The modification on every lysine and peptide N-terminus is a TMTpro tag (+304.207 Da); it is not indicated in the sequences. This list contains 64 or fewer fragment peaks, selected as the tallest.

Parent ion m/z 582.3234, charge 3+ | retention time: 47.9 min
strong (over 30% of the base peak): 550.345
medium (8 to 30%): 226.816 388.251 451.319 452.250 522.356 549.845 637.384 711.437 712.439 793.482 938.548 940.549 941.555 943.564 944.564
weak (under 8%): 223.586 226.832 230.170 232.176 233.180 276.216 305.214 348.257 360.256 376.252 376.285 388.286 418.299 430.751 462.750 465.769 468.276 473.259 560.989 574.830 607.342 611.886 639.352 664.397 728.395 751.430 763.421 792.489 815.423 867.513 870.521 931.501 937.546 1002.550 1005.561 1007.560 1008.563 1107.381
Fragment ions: 451.319 [y1 +K] | 522.356 [y2 +A] | 637.384 [y3 +D] | 793.482 [y5 +GV] | 465.769 [y6^2+ +H] | 639.352 [y9^2+ +LM[Oxidation]S] | 468.276 [b1 +Y] | 728.395 [b3 +LM[Oxidation]] | 815.423 [b4 +S] | 607.342 [y9-CH4SO^2+] | 664.397 [b3-CH4SO] | 751.430 [b4-CH4SO] | 560.989 [p-CH4SO^3+] | 305.214 [cleaved tag]
Rank 1: YLM[Oxidation]SHGVDAK
Reliability: 0.90
Modified residues: oxidation on M3 | Molecular formula: C65[13C]14H127N15[15N]4O22S | Precursor error: +0.5 ppm | Bonds covered: 7 of 9 | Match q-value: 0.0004 | From protein: Aconitate hydratase (acnA, Q6MIH9) | Species: Bdellovibrio bacteriovorus | Measured neutral mass: 1743.948 Da | Order taken from the database: L2-M3, G6-V7

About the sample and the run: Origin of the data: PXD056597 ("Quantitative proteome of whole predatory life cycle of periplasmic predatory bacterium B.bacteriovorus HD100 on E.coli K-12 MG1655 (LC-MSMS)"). Sample from Bdellovibrio bacteriovorus HD100. Recorded for this sample: strain: HD100 and K-12 MG1655; material: cell pellet; genotype: wild type; medium: Ca/HEPES buffer. Proteolysis was carried out with trypsin. Acquisition was done on Orbitrap Fusion Lumos.